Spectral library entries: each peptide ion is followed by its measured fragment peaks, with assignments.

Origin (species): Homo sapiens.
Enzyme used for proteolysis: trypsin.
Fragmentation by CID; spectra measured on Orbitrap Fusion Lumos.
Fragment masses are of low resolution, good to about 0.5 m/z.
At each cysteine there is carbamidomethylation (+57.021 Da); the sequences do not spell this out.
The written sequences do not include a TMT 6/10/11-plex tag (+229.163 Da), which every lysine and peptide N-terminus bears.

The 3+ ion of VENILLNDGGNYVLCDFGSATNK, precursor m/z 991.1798
490.4=0.16 <y2>,591.5=0.36 <y3>,662.4=0.19 <y4>,685.6=0.23 <b4>,749.4=0.33 <y5>,766.6=1.00 <b12^2>,798.5=0.19 <b5>,806.6=0.32 <y6>,807.6=0.24,816.1=0.64 <b13^2>
872.7=0.26 <b14^2>,911.6=0.25 <b6>,934.4=0.28,942.7=0.17,947.5=0.23,948.8=0.16,953.8=0.26 <y7>,958.8=0.23,963.2=0.24,970.5=0.28
973.8=0.21 <y16^2>,976.0=0.19,979.1=0.19,979.9=0.48,980.8=0.19,1025.6=0.17 <b7>,1066.9=0.29,1068.5=0.20 <y8>,1112.4=0.29 <b18^2>,1137.9=0.16
1140.7=0.16 <b8>,1181.9=0.17,1210.8=0.18,1228.5=0.24 <y9>,1241.9=0.21 <b21^2>,1341.7=0.20 <y10>,1531.8=0.16 <b12>,1630.9=0.24 <b13>,1631.8=0.18 <b13 13C>,1743.9=0.19 <b14>
Chance of being right: 99%

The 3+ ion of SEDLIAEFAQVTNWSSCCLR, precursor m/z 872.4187
448.3=0.10 <y3>,494.3=0.11 <b7^2>,567.8=0.16,603.3=0.24,603.9=0.17,608.3=0.20 <y4>,667.4=0.07 <b10^2>,695.4=0.24 <y5>,696.3=0.07 <y5 13C>,717.2=0.58 <b11^2>
758.6=0.09 <b12-H2O^2>,767.6=0.19 <b12^2>,782.4=0.28 <y6>,783.5=0.13 <y6 13C>,787.3=0.15,858.6=0.09 <b6>,860.9=0.43,861.6=0.10,917.7=1.00 <b14^2>,918.5=0.20
952.9=0.12,961.2=0.24 <b15^2>,968.5=0.20 <y7>,969.4=0.10 <y7 13C>,987.5=0.23 <b7>,988.5=0.08 <b7 13C>,995.7=0.11 <b16-H2O^2>,1003.6=0.07,1082.5=0.15 <y8>,1083.5=0.08 <y8 13C>
1134.6=0.09 <b8>,1135.7=0.07 <b8 13C>,1166.6=0.10,1176.3=0.07,1183.5=0.30 <y9>,1184.5=0.14 <y9 13C>,1205.6=0.09 <b9>,1221.2=0.11 <b19^2>,1432.7=0.10 <b11>,1433.8=0.08 <b11 13C>
Chance of being right: 99%

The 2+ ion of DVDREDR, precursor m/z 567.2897
175.2=0.03 <y1>,290.2=0.02 <y2>,345.4=0.02 <b1>,480.5=0.02,489.3=0.01,528.5=0.01,537.5=0.02,540.5=0.02,549.5=0.31,557.6=0.02
558.5=1.00 <precursor-H2O^2>,771.4=0.01 <y6-H2O>,789.5=0.01 <y6>,844.5=0.03 <b5>,941.5=0.02 <b6-H2O>,959.6=0.11 <b6>,960.5=0.01 <b6 13C>
Chance of being right: 90%